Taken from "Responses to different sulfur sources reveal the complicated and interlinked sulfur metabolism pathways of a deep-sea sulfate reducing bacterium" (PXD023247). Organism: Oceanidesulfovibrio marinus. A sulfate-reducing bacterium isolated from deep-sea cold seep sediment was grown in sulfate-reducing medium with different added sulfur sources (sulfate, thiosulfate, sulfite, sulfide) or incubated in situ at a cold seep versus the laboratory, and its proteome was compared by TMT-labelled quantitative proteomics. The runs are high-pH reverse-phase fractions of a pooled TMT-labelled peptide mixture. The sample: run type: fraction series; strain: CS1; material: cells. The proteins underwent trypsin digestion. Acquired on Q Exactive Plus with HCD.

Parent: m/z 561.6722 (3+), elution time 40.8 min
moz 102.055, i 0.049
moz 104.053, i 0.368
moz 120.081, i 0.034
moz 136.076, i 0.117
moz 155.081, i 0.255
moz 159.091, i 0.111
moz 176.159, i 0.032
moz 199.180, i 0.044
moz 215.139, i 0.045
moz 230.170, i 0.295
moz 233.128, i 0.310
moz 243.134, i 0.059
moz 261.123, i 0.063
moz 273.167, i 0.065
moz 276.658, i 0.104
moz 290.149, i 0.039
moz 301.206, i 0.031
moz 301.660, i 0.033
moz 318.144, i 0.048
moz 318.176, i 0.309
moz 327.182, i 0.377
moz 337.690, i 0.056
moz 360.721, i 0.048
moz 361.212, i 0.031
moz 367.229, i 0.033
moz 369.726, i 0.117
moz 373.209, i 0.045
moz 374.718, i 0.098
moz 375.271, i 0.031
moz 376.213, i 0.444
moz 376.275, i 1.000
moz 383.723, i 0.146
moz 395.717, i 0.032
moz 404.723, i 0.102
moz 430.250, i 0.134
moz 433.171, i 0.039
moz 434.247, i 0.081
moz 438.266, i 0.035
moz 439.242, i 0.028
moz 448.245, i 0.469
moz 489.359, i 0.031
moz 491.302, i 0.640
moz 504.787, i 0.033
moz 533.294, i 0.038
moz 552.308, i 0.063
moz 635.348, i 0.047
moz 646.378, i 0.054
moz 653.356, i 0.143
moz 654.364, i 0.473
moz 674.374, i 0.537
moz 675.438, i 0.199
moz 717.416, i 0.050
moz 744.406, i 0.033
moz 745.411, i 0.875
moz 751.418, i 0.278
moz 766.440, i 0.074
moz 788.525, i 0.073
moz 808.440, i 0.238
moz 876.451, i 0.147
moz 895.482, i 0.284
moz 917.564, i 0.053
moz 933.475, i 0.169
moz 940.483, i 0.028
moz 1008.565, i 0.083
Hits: {"[+229.1629]-HANTLEIIWK[+229.1629]": "99%"}
Modified residues: a TMT 6/10/11-plex tag on the N-terminus and a TMT 6/10/11-plex tag on K10
Chemical formula: C73[13C]8H129N17[15N]2O19
Theoretical neutral mass: 1681.9921 Da
Precursor error: +1.6 ppm
Matched intensity: 46%
Bonds covered: 8 of 9
Neutral mass: 1681.995 Da
Residues the ladder does not order: I8-W9
Peak annotations: 102.055 -> E immonium; 159.091 -> W immonium; 215.139 -> int TL; 230.170 -> intact tag; 243.134 -> int LE; 273.167 -> y2-NH3++; 276.658 -> b3++; 318.176 -> b4-H2O++; 327.182 -> b4++; 367.229 -> b1; 374.718 -> b5-H2O++; 376.275 -> y1; 383.723 -> b5++; 438.266 -> b2; 439.242 -> b6-H2O++; 448.245 -> b6++; 504.787 -> b7++; 552.308 -> b3; 635.348 -> b4-H2O; 653.356 -> b4; 654.364 -> b9++; 675.438 -> y3; 766.440 -> b5; 788.525 -> y4; 895.482 -> b6; 917.564 -> y5; 1008.565 -> b7